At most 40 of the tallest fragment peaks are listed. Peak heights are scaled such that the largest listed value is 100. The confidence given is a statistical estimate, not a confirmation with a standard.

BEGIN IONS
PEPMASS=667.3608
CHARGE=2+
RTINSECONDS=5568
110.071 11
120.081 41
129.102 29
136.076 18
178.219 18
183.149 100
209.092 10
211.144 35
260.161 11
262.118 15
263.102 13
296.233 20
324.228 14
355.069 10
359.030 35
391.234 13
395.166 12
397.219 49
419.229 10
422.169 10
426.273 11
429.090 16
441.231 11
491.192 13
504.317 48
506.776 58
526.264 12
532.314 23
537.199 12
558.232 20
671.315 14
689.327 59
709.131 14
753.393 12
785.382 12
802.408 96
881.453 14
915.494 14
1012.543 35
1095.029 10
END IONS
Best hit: [-17.0265]-QPIPILYEHQL (prob. 99%)
Monoisotopic mass: 1332.7078 Da | Mass error: -0.6 ppm | Protein match: Protein PRRC2C (PRRC2C, Q9Y520) | Observed mass: 1332.707 Da
Identified fragments:
imm H: 110.071
imm Y: 136.076
internal PI-CO: 183.149
b2: 209.092
internal PI: 211.144
y2: 260.161
internal IPI: 324.228
a4: 391.234
internal EHQ: 395.166
y3: 397.219
b4: 419.229
a5: 504.317
y8²⁺: 506.776
y4: 526.264
b5: 532.314
internal YEHQ: 558.232
y5-H2O: 671.315
y5: 689.327
internal PILYEH: 753.393
y6-NH3: 785.382
y6: 802.408
y7: 915.494
y8: 1012.543

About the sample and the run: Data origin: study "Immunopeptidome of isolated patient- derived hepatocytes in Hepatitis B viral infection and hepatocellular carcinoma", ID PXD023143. The specimen is from Homo sapiens. Recorded for this sample: extract: HLA-I bound peptides (immunoprecipitation). Protease: none. Acquisition: HCD on Orbitrap Fusion Lumos.